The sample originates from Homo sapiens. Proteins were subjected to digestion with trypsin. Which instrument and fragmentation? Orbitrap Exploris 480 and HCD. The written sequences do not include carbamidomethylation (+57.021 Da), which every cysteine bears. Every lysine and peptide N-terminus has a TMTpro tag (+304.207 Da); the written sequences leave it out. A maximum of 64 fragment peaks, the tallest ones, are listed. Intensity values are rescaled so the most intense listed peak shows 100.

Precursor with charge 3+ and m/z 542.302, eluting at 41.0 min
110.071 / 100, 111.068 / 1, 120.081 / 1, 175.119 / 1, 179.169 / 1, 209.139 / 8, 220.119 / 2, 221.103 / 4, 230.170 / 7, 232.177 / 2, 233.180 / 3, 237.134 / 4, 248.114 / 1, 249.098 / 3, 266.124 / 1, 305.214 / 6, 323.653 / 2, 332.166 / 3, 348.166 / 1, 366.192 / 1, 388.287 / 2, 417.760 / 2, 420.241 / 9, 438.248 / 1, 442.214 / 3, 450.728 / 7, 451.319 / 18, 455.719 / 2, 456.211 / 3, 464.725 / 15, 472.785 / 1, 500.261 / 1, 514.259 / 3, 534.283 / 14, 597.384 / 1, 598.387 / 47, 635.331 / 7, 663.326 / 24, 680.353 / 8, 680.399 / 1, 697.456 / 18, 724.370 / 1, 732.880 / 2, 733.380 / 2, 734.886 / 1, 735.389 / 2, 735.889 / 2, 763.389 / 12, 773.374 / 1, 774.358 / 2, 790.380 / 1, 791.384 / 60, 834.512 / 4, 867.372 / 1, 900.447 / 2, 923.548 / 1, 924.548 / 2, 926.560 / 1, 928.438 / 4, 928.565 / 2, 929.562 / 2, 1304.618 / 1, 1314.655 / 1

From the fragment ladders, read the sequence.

For precursor m/z 542.302 and charge 3+: neutral mass 1623.884 Da.

y series (read from the C-terminus; start 19.018, water plus a proton):
y1 451.319: +432.301 = K(+304.21)
y2 598.387: +147.068 = F
y3 697.456: +99.069 = V
y4 834.512: +137.056 = H
Gap between the last y ion and the whole peptide (MH+): 790.38 = a gap, left open

b ions, from the N-terminus, starting at a proton (1.007):
b1 420.241: +419.234 = D with the terminal +304.21
b2 534.283: +114.042 = N
b3 663.326: +129.043 = E
b4 791.384: +128.058 = Q
b5 928.438: +137.054 = H
From the last b ion to the whole peptide (MH+ - H2O): 678.44 = a gap, left open

Match = DNEQHVFK, mass (calc.) = 1623.887 Da.

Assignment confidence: confident
Explained peaks: {"110.071": "Imm-H", "791.384": "b4", "598.387": "y2", "663.326": "b3", "451.319": "y1", "697.456": "y3", "464.725": "b5++", "534.283": "b2", "763.389": "a4", "420.241": "b1", "209.139": "internal-HV-CO", "635.331": "a3", "305.214": "cleaved tag", "237.134": "internal-HV", "928.438": "b5", "834.512": "y4", "514.259": "b6++", "456.211": "b5-NH3++", "900.447": "a5", "455.719": "b5-H2O++", "774.358": "b4-NH3", "417.760": "y4++", "266.124": "internal-QH", "773.374": "b4-H2O", "120.081": "Imm-F"}